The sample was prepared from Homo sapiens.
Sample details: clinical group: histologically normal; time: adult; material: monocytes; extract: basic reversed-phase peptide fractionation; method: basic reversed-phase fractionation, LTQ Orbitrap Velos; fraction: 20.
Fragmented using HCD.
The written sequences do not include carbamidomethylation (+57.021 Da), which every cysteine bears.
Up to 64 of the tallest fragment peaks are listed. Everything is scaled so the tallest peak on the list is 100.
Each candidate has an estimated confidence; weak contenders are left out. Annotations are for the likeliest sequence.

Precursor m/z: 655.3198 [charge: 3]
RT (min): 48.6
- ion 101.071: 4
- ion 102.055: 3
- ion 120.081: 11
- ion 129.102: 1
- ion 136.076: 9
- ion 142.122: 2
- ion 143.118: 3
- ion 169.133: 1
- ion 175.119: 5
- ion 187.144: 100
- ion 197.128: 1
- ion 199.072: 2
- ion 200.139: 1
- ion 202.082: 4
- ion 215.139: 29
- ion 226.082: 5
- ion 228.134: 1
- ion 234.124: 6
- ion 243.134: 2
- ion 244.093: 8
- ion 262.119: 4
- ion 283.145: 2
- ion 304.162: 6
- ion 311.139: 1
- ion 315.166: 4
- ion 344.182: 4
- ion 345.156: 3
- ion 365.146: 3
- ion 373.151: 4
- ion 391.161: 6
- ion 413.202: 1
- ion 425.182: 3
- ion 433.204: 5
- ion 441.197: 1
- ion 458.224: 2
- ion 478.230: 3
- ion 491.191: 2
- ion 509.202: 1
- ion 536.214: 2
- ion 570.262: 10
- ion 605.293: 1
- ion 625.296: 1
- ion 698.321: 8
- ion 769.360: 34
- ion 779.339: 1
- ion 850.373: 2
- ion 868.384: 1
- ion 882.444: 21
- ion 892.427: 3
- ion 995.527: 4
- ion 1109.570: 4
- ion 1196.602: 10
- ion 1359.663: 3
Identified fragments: 187.14 -> a2 | 769.36 -> y6 | 215.14 -> b2 | 882.44 -> y7 | 120.08 -> F immonium | 1196.60 -> y10 | 570.26 -> y4 | 136.08 -> Y immonium | 244.09 -> int EN | 698.32 -> y5 | 304.16 -> y2 | 234.12 -> int NF-28 | 391.16 -> int ENF | 433.20 -> y3 | 175.12 -> y1 | 226.08 -> int EN-18 | 1109.57 -> y9 | 101.07 -> Q immonium | 344.18 -> b3 | 995.53 -> y8 | 373.15 -> int ENF-18 | 262.12 -> int NF | 315.17 -> int SNL | 202.08 -> int SN | 425.18 -> int NFY | 478.23 -> int YSNL | 365.15 -> int YSN | 102.06 -> E immonium | 1359.66 -> y11 | 283.15 -> int FY-28 | 243.13 -> int LE | 458.22 -> b4 | 605.29 -> b5 | 441.20 -> b4-17 | 200.14 -> int NL-28 | 311.14 -> int FY | 228.13 -> int NL | 197.13 -> b2-18
ID: TLENFYSNLIAQHEER (99%)
Precursor error: -3.0 ppm | Backbone bonds with an ion: 14 of 15 | Source protein: Serine/threonine-protein kinase 38 (STK38, Q15208) | Protein positions: 26-41 | Organism: Homo sapiens | Neutral mass: 1962.938 Da | Residues the ladder does not order: T1-L2